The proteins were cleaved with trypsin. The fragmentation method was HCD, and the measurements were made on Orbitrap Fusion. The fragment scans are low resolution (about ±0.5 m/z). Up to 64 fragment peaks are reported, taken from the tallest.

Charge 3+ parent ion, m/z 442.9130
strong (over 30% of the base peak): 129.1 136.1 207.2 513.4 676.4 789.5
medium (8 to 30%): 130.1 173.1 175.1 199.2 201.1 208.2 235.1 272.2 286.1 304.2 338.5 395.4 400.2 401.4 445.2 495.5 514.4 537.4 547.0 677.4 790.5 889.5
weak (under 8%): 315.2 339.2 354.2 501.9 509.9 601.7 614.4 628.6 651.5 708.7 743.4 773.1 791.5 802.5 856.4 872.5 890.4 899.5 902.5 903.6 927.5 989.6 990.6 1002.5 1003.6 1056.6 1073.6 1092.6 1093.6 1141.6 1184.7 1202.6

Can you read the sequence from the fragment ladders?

Precursor m/z 442.9130, charge 3+, neutral mass 1325.717 Da.

For the y series, read from the C-terminus and start from water plus a proton (19.018):
y1 175.1: +156.1 = R
y2 272.2: +97.1 = P
y3 400.2: +128.0 = K/Q
y4 513.4: +113.2 = L/I
y5 676.4: +163.0 = Y
y6 789.5: +113.1 = L/I
y7 902.5: +113.0 = L/I
y8 989.6: +87.1 = S
y9 1092.6: +103.0 = C
Intact peptide (MH+) less the final y ion: 234.1 = a stretch of undetermined residues

Start at 1.007 (a proton) and follow the b series from the N-terminus:
b(n) 235.1: +234.1 = a stretch of undetermined residues
b(n) 651.5: +416.4 = a stretch of undetermined residues
b(n) 927.5: +276.0 = tentatively E + F, or E + M(+15.99), or L/I + Y, order unknown
The gap from the last b ion to the whole peptide (MH+, less water) is 381.2, which corresponds to a stretch of undetermined residues

Together the steps give (234.1 Da)CSLLYL(K/Q)PR, with each open stretch written as its mass. Each L may be isoleucine.

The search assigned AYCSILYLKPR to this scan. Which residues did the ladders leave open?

234.1 Da is AY, whose residues add up to 234.100.
The peptide's calculated mass is 1325.717 Da.

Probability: 99%
Interpreted peaks: 175.1: y(1); 272.2: y(2); 400.2: y(3); 201.1: y(3)²⁺; 513.4: y(4); 676.4: y(5); 338.5: y(5)²⁺; 789.5: y(6); 395.4: y(6)²⁺; 902.5: y(7); 989.6: y(8); 495.5: y(8)²⁺; 1092.6: y(9); 547.0: y(9)²⁺; 628.6: y(10)²⁺; 235.1: b(2); 651.5: b(6); 927.5: b(8); 207.2: a(2); 136.1: imm Y; 514.4: y(4) M+1; 677.4: y(5) M+1; 790.5: y(6) M+1; 903.6: y(7) M+1; 990.6: y(8) M+1; 1093.6: y(9) M+1